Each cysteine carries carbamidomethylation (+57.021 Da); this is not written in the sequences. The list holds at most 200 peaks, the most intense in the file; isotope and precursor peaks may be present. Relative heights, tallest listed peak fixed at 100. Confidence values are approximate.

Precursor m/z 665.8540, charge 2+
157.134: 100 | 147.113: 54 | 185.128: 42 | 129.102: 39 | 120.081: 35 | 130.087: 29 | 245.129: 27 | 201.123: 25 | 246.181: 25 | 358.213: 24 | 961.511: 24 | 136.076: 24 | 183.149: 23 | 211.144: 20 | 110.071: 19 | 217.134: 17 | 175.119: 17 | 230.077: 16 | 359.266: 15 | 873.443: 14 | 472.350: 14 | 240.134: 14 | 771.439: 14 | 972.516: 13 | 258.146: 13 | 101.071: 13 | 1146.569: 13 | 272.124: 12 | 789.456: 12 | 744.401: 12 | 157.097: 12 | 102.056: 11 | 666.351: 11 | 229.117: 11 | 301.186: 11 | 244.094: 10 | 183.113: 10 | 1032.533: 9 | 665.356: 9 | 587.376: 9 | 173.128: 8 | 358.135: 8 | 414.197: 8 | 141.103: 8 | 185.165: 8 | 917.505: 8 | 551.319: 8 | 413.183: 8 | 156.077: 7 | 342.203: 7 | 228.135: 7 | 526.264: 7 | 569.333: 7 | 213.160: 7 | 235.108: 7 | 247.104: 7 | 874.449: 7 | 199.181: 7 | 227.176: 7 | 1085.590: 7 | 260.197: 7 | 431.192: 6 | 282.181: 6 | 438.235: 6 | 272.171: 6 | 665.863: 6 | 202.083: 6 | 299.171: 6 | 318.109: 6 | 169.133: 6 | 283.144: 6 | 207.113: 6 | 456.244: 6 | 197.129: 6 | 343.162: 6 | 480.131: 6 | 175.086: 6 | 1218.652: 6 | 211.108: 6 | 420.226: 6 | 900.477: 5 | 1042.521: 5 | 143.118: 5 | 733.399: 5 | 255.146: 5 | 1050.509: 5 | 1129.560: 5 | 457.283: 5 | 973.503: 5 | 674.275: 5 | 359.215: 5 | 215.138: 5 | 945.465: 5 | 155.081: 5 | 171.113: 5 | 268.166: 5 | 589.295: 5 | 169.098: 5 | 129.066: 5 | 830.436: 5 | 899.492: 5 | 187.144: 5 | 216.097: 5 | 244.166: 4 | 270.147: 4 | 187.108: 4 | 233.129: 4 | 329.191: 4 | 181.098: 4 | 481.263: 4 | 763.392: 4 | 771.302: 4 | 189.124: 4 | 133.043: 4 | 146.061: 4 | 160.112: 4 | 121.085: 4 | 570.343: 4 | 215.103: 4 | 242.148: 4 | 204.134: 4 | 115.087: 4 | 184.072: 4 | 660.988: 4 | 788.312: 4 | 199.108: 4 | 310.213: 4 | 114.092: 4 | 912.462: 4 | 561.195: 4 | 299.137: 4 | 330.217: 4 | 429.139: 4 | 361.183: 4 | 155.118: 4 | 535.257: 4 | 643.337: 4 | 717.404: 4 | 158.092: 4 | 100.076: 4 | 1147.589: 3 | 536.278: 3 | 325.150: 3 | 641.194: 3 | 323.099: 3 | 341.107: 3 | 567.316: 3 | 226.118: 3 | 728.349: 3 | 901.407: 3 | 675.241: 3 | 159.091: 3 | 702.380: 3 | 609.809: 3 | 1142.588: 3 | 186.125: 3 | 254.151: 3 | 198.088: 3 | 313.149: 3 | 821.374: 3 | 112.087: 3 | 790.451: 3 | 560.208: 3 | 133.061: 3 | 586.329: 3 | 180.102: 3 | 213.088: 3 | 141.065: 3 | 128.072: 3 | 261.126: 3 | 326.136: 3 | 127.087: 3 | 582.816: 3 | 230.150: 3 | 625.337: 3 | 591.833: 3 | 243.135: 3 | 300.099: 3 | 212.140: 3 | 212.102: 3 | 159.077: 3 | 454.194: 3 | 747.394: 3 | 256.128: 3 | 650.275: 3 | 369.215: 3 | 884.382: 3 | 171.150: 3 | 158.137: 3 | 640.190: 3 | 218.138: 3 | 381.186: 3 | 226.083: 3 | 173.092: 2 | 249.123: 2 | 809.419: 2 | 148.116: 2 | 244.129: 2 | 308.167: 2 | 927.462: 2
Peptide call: ALNDQW[Oxidation]DLLVK 0.90
Mods: oxidation on W6
Elemental formula: C60H95N15O19
Precursor error: +0.4 ppm
Intensity explained: 31%
Bond coverage: 9 of 10
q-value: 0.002
Protein: Spectrin alpha chain (spc-1, Q21408)
Protein positions: 1597-1607
Order taken from the database: A1-L2
Explained peaks: 147.113 = y1; 246.181 = y2; 359.266 = y3; 472.350 = y4; 587.376 = y5; 789.456 = y6; 917.505 = y7; 1032.533 = y8; 1146.569 = y9; 185.128 = b2; 299.171 = b3; 414.197 = b4; 129.102 = y1-H2O; 130.087 = y1-NH3; 771.439 = y6-H2O; 899.492 = y7-H2O; 900.477 = y7-NH3; 1129.560 = y9-NH3; 157.134 = a2; 342.203 = internal-DLL; 343.162 = internal-LND; 358.135 = internal-NDQ; 431.192 = internal-W[Oxidation]DL; 560.208 = internal-NDQW[Oxidation]; 561.195 = internal-DQW[Oxidation]D; 101.071 = imm Q; 159.091 = imm W; 148.116 = y1+i; 158.137 = a2+i

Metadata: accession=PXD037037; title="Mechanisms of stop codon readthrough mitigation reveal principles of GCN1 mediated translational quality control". Species in the dataset: Caenorhabditis elegans and Homo sapiens. Digestion of the proteins employed trypsin. Instrument = Q Exactive HF; fragmentation = HCD.